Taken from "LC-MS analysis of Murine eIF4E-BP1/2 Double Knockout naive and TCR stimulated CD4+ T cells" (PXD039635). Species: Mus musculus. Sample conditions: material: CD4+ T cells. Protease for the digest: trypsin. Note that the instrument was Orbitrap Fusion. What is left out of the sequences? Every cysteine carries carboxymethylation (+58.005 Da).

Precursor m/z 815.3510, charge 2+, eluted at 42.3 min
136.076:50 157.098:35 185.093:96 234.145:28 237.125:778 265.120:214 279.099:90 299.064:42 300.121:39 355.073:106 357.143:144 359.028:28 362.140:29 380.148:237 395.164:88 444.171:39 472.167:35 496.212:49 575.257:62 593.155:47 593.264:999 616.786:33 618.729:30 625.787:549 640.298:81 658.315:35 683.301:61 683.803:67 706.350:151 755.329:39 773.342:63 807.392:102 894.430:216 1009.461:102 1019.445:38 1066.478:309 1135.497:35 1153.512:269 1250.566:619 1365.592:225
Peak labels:
ion	m/z
y2 +SK	234.145
y3 +C	395.164
y4 +T	496.212
y5 +P	593.264
y6 +L	706.350
y7 +T	807.392
y8 +S	894.430
y9 +D	1009.461
y10 +G	1066.478
y11 +S	1153.512
y12 +P	1250.566
y12++	625.787
y13 +D	1365.592
y13++	683.301
b2 +TY	265.120
b3 +D	380.148
y5-H2O	575.257
y11-H2O	1135.497
y12-H2O++	616.786
b3-H2O	362.140
b10-H2O	1019.445
a2	237.125
internal PS-CO	157.098
internal PS	185.093
internal YD	279.099
internal DPS	300.121
internal DPSG	357.143
immonium Y	136.076
y13++ iso1	683.803
Top candidate: TYDPSGDSTLPTCSK [0.99]
Mods: only the fixed ones; Elemental formula: C67H104N16O29S; Theoretical neutral mass: 1628.6876 Da; Error: -0.1 ppm; Matched intensity: 91%; Cleavages seen: 12 of 14; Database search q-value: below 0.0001; Protein: Nucleolar protein 58 (Nop58, Q6DFW4); Location: 427-441